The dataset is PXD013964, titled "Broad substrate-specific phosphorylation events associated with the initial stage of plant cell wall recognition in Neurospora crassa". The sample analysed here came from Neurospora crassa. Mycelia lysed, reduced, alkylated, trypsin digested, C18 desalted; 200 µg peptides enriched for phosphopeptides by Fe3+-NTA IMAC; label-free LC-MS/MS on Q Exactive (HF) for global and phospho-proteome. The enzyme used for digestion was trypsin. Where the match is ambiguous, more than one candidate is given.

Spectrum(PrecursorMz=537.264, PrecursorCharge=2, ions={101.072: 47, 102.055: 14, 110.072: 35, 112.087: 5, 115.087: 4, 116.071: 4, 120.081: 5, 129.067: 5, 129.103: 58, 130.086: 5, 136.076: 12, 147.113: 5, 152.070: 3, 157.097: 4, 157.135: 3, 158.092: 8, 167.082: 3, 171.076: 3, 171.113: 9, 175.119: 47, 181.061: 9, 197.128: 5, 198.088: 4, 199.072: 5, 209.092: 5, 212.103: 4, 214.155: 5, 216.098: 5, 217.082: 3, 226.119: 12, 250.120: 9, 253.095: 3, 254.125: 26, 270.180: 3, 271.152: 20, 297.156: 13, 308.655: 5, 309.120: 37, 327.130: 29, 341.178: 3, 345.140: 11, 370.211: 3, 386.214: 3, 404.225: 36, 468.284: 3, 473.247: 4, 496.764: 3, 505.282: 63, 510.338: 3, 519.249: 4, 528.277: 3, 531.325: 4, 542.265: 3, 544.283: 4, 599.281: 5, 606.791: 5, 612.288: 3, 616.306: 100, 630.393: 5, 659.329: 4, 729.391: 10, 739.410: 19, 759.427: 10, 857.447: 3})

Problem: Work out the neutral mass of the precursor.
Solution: Mass (neutral) 1072.513 Da, computed as (m/z − 1.00728) × 2.

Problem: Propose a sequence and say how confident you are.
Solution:
1. ESQIPDTQR | 99%

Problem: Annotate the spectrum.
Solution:
y5	616.306
y1	175.119
imm(Q)	101.072
y3	404.225
b3-H2O	327.130
a1	102.055
b3	345.140
y6	729.391
y1-NH3	158.092
y5-NH3	599.281
imm(R-NH3)	112.087
y5²⁺	308.655
b2-H2O	199.072
y4	519.249
b2	217.082
y3-H2O	386.214
y7	857.447

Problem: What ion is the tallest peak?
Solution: m/z 616.306 is identified as y5, representing the last 5 residues (PDTQR), charge 1+.

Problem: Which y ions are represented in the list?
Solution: y1, y3, y4, y5, y6 and y7.

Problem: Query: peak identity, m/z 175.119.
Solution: The identity of the m/z 175.119 peak is y1: the last residue (R), charge 1+.

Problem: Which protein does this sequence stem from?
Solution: Karyopherin Kap123 (NCU05650, Q7S610), residues 12 to 20.